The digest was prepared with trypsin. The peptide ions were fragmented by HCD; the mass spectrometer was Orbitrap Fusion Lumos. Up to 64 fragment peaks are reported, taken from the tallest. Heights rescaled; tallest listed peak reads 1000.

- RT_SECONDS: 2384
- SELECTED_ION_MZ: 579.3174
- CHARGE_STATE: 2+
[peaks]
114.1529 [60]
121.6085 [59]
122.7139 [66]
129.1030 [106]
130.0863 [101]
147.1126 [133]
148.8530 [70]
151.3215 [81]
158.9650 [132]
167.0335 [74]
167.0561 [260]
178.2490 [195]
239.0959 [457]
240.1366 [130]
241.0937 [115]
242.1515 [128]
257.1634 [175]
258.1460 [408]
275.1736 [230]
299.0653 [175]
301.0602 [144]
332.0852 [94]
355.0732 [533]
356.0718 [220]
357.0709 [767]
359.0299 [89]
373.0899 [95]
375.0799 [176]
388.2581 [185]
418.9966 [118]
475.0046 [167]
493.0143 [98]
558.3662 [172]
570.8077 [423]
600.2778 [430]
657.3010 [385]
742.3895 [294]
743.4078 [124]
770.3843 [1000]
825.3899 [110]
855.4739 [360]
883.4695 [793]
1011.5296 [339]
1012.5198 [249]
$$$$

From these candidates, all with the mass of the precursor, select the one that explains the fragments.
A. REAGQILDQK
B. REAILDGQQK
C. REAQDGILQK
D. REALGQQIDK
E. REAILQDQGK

It's C: REAQDGILQK. Count the b and y ions that match: 4 for A, 4 for B, 9 for C, 2 for D and 2 for E.

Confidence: 99%
Ions assigned:
y1-H2O	129.1030
y1-NH3	130.0863
y1	147.1126
internal-LQ	242.1515
y2-H2O	257.1634
y2-NH3	258.1460
y2	275.1736
y3	388.2581
y5	558.3662
prec-NH3^2	570.8077
b5	600.2778
b6	657.3010
a7	742.3895
b7	770.3843
a8	855.4739
b8	883.4695
b9	1011.5296